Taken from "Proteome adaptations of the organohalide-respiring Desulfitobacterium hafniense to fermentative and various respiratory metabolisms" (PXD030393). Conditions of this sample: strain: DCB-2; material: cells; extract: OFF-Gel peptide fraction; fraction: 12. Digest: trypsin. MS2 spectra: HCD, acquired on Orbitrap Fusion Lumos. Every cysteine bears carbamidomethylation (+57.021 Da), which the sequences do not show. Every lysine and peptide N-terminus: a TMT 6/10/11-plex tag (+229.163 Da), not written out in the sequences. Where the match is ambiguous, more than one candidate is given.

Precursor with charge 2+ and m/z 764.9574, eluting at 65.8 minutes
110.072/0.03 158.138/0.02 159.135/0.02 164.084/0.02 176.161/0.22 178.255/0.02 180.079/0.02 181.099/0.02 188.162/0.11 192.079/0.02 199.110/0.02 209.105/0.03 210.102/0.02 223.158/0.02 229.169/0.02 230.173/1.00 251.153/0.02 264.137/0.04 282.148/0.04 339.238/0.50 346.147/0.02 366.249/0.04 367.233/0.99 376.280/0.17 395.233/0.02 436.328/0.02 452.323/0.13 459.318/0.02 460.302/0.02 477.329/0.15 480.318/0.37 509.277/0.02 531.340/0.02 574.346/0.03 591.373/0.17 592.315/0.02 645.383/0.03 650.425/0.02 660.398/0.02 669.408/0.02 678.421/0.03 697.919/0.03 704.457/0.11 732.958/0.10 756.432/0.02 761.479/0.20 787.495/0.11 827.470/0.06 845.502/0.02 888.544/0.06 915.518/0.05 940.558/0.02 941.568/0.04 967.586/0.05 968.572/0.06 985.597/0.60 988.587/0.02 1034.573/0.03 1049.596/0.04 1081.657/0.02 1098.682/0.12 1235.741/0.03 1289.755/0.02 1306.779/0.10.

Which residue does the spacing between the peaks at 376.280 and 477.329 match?
A residue mass of 101.048, that of threonine (T), matches the observed gap of 101.049.

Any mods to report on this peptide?
Yes. Mods: oxidation on M5.

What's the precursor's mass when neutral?
It comes to 1527.900 Da, via (m/z − 1.00728) × 2.

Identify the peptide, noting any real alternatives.
1) HLPTM(ox)LNTK, almost certain

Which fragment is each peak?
{"cleaved tag": 230.173, "b1": 367.233, "y7-CH4SO": 985.597, "a1": 339.238, "b2": 480.318, "y1": 376.280, "y3": 591.373, "y2": 477.329, "a2": 452.323, "y8-CH4SO": 1098.682, "y5-CH4SO": 787.495, "y4": 704.457, "precursor-CH4SO(2+)": 732.958, "y6-CH4SO": 888.544, "y7": 1049.596, "y3-NH3": 574.346, "b7-H2O": 1034.573, "b4": 678.421, "imm(H)": 110.072, "b7-CH4SO": 988.587, "int PTM(ox)": 346.147, "int PT": 199.110, "int PT-H2O": 181.099, "a4": 650.425, "y2-NH3": 460.302, "y2-H2O": 459.318}

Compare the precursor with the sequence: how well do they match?
The m/z calculates to 764.9497, so the error is +10.0 ppm.

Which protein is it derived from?
Uroporphyrinogen decarboxylase (URO-D) domain-containing protein (Dhaf_0721, B8FVZ9), residues 247 to 255.

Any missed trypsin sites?
Zero missed sites.

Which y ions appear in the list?
y1, y2, y3, y4 and y7.